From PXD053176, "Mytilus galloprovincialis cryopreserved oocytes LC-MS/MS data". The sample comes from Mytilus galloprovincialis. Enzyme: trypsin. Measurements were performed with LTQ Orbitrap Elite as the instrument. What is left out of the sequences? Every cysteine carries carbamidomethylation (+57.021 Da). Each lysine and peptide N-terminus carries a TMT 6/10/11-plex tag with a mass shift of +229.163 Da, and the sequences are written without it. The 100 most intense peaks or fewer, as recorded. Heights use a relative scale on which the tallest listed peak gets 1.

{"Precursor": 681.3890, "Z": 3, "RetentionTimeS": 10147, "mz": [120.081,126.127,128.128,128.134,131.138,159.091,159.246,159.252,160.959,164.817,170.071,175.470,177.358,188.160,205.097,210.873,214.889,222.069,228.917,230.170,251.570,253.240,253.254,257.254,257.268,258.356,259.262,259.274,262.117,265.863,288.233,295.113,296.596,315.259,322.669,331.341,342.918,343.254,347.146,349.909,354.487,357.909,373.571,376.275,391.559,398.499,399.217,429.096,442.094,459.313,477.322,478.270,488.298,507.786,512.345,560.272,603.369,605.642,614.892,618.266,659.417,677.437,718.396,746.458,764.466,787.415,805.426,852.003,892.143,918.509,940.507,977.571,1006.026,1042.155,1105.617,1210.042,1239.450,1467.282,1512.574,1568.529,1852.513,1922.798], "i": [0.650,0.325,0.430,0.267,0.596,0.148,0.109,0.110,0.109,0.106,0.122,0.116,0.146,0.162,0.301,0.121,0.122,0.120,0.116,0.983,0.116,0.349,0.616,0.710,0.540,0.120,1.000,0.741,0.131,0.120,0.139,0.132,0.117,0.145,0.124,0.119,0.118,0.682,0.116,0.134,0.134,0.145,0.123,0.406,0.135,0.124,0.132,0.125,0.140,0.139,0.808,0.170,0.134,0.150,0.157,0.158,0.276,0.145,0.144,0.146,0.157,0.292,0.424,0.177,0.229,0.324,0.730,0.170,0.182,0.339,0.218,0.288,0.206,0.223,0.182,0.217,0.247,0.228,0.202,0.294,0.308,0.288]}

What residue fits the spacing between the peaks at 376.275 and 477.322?
The interval measures 101.047 and matches threonine (T), residue mass 101.048.

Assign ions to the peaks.
376.275	y1
477.322	y2
677.437	y4
764.466	y5
977.571	y8
343.254	b1
603.369	b3
718.396	b4
805.426	b5
918.509	b6
459.313	y2-H2O
746.458	y5-H2O
787.415	b5-H2O
315.259	a1
262.117	int(FGG)
120.081	Imm-F
230.170	tag ion
126.127	reporter ion
128.128	reporter ion
128.134	reporter ion
131.138	reporter ion

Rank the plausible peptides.
LPYN[Deamidated]SIFGGVSSLTK, 0.99

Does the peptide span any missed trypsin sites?
There are none.

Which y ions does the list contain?
y1, y2, y4, y5 and y8.

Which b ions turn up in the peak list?
b1, b3, b4, b5 and b6.